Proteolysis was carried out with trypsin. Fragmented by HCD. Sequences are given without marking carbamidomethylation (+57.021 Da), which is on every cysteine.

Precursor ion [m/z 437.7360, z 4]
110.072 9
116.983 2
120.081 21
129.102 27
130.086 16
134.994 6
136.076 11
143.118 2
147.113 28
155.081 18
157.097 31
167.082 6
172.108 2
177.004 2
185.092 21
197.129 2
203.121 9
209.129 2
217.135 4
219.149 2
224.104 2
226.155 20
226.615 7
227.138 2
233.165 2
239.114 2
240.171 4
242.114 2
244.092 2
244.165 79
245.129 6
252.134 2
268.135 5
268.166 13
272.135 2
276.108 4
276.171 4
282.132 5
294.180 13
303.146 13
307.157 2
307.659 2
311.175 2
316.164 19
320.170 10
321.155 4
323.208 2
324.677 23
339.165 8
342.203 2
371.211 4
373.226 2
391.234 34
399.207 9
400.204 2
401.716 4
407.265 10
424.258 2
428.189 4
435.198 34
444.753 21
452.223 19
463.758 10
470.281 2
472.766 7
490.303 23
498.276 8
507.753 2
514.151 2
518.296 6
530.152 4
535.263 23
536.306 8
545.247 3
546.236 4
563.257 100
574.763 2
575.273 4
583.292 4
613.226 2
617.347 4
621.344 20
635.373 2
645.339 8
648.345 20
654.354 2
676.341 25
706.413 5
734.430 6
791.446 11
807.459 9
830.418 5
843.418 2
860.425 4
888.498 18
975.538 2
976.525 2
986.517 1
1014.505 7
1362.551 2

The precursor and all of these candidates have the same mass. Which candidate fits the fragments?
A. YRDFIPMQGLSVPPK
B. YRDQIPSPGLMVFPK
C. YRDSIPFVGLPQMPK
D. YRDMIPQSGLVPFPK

B, peptide YRDQIPSPGLMVFPK. b and y ion matches: 4 for A, 19 for B, 5 for C and 6 for D.

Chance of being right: 99%
Peak identities: 147.113 (y1); 244.165 (y2); 391.234 (y3); 490.303 (y4); 621.344 (y5); 311.175 (y5^2+); 734.430 (y6); 791.446 (y7); 888.498 (y8); 444.753 (y8^2+); 975.538 (y9); 320.170 (b2); 435.198 (b3); 563.257 (b4); 282.132 (b4^2+); 676.341 (b5); 860.425 (b7); 1014.505 (b9); 507.753 (b9^2+); 129.102 (y1-H2O); 130.086 (y1-NH3); 226.155 (y2-H2O); 227.138 (y2-NH3); 373.226 (y3-H2O); 303.146 (b2-NH3); 545.247 (b4-H2O); 535.263 (a4); 648.345 (a5); 155.081 (internal-PG); 157.097 (internal-PS-CO); 167.082 (internal-PS-H2O); 185.092 (internal-PS); 217.135 (internal-LM-CO); 224.104 (internal-SPG-H2O); 242.114 (internal-SPG); 244.092 (internal-DQ); 245.129 (internal-LM); 268.166 (internal-PGL); 272.135 (internal-RD); 339.165 (internal-PSPG); 399.207 (internal-PGLM); 498.276 (internal-PGLMV); 583.292 (internal-PSPGLM); 645.339 (internal-PGLMVF); 120.081 (imm F); 136.076 (imm Y)